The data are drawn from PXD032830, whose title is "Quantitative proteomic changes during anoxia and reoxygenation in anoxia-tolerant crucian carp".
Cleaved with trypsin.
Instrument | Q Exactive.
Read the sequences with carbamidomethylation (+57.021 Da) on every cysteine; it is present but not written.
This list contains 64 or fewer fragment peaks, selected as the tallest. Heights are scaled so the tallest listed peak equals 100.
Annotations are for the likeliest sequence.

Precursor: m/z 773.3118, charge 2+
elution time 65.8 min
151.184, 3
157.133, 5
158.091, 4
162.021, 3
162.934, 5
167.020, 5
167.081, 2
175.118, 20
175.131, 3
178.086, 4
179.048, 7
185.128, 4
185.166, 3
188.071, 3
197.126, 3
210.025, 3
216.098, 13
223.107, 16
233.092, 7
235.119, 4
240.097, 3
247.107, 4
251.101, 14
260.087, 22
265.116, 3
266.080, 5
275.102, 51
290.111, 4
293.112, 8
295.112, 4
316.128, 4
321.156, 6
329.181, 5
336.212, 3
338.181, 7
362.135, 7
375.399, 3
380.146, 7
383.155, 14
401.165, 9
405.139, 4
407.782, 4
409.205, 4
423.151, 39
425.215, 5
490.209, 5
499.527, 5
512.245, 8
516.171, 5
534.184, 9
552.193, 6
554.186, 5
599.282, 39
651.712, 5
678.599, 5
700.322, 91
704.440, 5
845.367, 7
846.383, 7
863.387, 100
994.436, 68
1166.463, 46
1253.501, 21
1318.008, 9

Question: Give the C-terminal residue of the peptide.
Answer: The residue is arginine (R).

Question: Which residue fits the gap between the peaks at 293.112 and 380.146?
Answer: The gap equals 87.034 and corresponds to serine (S), which has a residue mass of 87.032.

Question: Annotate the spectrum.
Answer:
- y1-NH3, 158.09
- y1, 175.12
- int(YS-CO), 223.11
- int(YS-H2O), 233.09
- int(YS), 251.10
- int(SGD), 260.09
- a2, 265.12
- b2-H2O, 275.10
- b2, 293.11
- int(MY), 295.11
- y2-NH3, 321.16
- y2, 338.18
- b3-H2O, 362.14
- b3, 380.15
- int(YSGD), 423.15
- y3, 425.22
- y4, 512.25
- b5-H2O, 534.18
- b5, 552.19
- y5, 599.28
- y6, 700.32
- y7-H2O, 845.37
- y7, 863.39
- y8, 994.44
- y10, 1166.46
- y11, 1253.50

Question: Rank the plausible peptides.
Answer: (+42.01)-SYSGDMYTSSSYR
Est. probability: 99%
Alternatives: none